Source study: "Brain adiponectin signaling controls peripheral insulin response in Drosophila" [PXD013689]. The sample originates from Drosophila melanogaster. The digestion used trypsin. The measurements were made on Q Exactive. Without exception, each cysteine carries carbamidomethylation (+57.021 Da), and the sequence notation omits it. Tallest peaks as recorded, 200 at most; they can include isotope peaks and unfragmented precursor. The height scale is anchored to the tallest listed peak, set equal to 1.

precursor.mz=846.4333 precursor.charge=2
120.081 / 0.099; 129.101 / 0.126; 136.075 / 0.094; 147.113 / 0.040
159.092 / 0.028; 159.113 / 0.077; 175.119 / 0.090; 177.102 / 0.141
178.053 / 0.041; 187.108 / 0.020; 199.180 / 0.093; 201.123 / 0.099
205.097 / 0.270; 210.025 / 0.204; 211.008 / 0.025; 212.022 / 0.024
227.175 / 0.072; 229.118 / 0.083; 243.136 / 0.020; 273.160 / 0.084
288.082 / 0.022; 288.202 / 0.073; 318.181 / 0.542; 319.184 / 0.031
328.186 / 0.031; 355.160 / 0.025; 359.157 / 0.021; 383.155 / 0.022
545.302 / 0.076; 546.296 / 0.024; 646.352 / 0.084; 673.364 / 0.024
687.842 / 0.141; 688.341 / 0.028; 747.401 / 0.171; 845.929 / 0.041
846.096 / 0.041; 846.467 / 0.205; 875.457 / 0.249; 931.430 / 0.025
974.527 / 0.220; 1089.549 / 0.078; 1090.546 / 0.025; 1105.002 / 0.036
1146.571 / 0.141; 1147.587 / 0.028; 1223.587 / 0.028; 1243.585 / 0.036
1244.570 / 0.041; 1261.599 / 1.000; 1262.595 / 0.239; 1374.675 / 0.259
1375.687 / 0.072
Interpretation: GFLLN(+0.98)GDVQTTGAELR
P(correct): 99%
Matched intensity: 78%
Stretches of unproven order: G1-F2, G12-E14
Peak identities: 175.119 [y1], 288.202 [y2], 545.302 [y5], 646.352 [y6], 747.401 [y7], 875.457 [y8], 974.527 [y9], 1089.549 [y10], 1146.571 [y11], 1261.599 [y12], 1374.675 [y13], 687.842 [y13++], 205.097 [b2], 318.181 [b3], 546.296 [b5], 1243.585 [y12-H2O], 1244.570 [y12-NH3], 177.102 [a2], 199.180 [internal LL-CO], 201.123 [internal LN(+0.98)-CO], 227.175 [internal LL], 229.118 [internal LN(+0.98)], 288.082 [internal N(+0.98)GD], 359.157 [internal TGAE], 120.081 [immonium F], 319.184 [b3 iso1], 688.341 [y13++ iso1], 1090.546 [y10 iso1], 1262.595 [y12 iso1], 1375.687 [y13 iso1]